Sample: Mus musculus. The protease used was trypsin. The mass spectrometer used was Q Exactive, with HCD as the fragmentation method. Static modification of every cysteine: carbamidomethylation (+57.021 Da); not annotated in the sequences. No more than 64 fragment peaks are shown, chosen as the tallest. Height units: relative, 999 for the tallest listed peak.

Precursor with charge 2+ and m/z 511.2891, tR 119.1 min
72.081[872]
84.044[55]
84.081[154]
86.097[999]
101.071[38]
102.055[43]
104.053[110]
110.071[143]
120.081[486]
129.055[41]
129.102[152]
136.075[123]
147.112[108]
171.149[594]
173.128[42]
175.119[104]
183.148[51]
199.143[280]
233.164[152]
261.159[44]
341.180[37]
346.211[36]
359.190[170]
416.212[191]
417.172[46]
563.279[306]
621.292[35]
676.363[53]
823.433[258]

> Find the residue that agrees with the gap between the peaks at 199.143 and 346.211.
The gap is 147.068, which matches phenylalanine (F), residue mass 147.068.

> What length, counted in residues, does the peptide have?
Peptide length = 9 residues.

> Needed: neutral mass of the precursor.
Result 1020.564 Da; calc: (m/z − 1.00728) × 2.

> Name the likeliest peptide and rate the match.
1. VVFIFGPDK - secure, 99%

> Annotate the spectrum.
72.081 -> imm(V) | 84.081 -> imm(K-NH3) | 86.097 -> imm(L/I) | 120.081 -> imm(F) | 129.102 -> y1-H2O | 147.112 -> y1 | 171.149 -> a2 | 199.143 -> b2 | 233.164 -> int(FI-CO) | 261.159 -> int(FI) | 341.180 -> y3-H2O | 346.211 -> b3 | 359.190 -> y3 | 416.212 -> y4 | 417.172 -> int(FGPD) | 563.279 -> y5 | 676.363 -> y6 | 823.433 -> y7

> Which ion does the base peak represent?
The peak at m/z 86.097 is imm(L/I): the immonium ion of leucine or isoleucine.